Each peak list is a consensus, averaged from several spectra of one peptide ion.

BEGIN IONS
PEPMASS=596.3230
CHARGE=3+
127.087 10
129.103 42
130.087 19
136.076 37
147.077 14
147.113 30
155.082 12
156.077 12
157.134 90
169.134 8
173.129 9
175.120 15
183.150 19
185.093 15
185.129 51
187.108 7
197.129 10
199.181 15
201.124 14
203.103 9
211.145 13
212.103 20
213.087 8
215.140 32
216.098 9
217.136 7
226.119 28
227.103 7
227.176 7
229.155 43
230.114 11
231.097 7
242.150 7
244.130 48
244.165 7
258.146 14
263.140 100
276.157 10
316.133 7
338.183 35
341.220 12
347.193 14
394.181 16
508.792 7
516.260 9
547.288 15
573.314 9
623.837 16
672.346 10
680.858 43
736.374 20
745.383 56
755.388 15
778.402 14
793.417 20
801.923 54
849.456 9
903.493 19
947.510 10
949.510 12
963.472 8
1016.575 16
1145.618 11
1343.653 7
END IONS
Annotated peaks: y1+ +K at 147.113; y2+ +E at 276.157; y3+ +A at 347.193; y8+ at 903.493; y9+ +L at 1016.575; y9++ at 508.792; y10+ +E at 1145.618; y10++ at 573.314; y11++ +T at 623.837; y12++ +N at 680.858; y13++ +E at 745.383; y14++ +L at 801.923; b2+ +AL at 185.129; y1-H2O+ at 129.103; y1-NH3+ at 130.087; y2-H2O+ at 258.146; y12-NH3++ at 672.346; y13-H2O++ at 736.374; y15-H2O++ at 849.456; a2+ at 157.134; internal-LS-CO at 173.129; internal-LL-CO at 199.181; internal-LS at 201.124; internal-TE-CO at 203.103; internal-TE-H2O at 213.087; internal-NT at 216.098; internal-LL at 227.176; internal-TE at 231.097
Ranking:
  ALLENTELSAREIAEK (confident, 99%)
Modifications: none | Molecular formula: C76H131N21O28 | Share of listed intensity explained: 48% | Bonds covered: 10 of 15 | Protein: ATP-dependent protease subunit HslV (hslV, P0A7B8) | Protein positions: 136-151 | Species: Escherichia coli | Order taken from the database: A1-L2, S9-I13

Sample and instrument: The sample was obtained from Escherichia coli. Ion dissociation was performed by HCD.